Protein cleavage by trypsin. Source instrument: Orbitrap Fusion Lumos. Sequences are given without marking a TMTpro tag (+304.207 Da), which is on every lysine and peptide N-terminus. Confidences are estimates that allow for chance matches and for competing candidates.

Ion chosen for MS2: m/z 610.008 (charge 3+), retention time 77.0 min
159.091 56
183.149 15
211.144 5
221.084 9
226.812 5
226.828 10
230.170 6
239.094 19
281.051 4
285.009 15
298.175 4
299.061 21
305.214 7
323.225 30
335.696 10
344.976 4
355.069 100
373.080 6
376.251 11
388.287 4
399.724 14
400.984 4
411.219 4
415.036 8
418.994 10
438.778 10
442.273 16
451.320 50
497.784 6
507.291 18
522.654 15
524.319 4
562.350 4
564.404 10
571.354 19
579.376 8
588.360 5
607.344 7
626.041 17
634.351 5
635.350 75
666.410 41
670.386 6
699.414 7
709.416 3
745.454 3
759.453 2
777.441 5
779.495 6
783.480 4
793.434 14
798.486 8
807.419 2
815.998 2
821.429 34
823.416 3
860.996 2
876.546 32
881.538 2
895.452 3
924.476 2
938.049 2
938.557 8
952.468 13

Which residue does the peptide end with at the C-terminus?
K, that is, lysine.

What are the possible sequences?
AMQWMPISQK
Confidence in the match: 0.99

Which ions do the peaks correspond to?
635.35 b3 | 159.09 Imm-W | 451.32 y1 | 666.41 y3 | 821.43 b4 | 876.55 y5 | 507.29 b2 | 183.15 int PI-CO | 793.43 a4 | 952.47 b5 | 376.25 b1 | 438.78 y5^2 | 579.38 y2 | 305.21 intact tag | 779.50 y4 | 211.14 int PI | 298.18 int PIS | 562.35 y2-NH3 | 924.48 a5

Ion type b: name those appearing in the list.
b1, b2, b3, b4 and b5.

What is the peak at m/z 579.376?
m/z 579.376 corresponds to y2, i.e. the last 2 residues (QK), charge 1+.

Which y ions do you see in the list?
y1, y2, y3, y4 and y5.